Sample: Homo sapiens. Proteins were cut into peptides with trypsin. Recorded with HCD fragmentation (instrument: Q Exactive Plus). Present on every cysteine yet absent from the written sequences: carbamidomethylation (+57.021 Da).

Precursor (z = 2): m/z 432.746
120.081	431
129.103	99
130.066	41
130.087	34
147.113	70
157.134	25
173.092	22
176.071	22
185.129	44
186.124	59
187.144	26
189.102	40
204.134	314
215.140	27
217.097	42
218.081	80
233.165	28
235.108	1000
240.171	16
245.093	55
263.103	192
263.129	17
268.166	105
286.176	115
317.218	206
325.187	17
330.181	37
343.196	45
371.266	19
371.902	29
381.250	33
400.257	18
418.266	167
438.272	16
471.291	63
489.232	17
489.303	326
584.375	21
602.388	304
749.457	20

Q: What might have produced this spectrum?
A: DFIATLGK
Confidence: very high

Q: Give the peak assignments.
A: [(235.108, "a2"), (120.081, "imm(F)"), (489.303, "y5"), (204.134, "y2"), (602.388, "y6"), (317.218, "y3"), (263.103, "b2"), (418.266, "y4"), (286.176, "internal IAT"), (268.166, "internal IAT-H2O"), (129.103, "y1-H2O"), (147.113, "y1"), (471.291, "y5-H2O"), (186.124, "y2-H2O"), (245.093, "b2-H2O"), (343.196, "internal ATLG"), (185.129, "internal IA"), (130.087, "y1-NH3"), (215.140, "internal TL"), (187.144, "internal TL-CO"), (157.134, "internal IA-CO"), (173.092, "internal AT"), (584.375, "y6-H2O"), (749.457, "y7"), (400.257, "y4-H2O")]

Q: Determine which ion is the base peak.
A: Ion: a2. m/z: 235.108. Corresponds to the first 2 residues (DF), charge 1+, minus CO.

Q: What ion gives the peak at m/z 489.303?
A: The signal at m/z 489.303 corresponds to y5, namely the last 5 residues (ATLGK), charge 1+.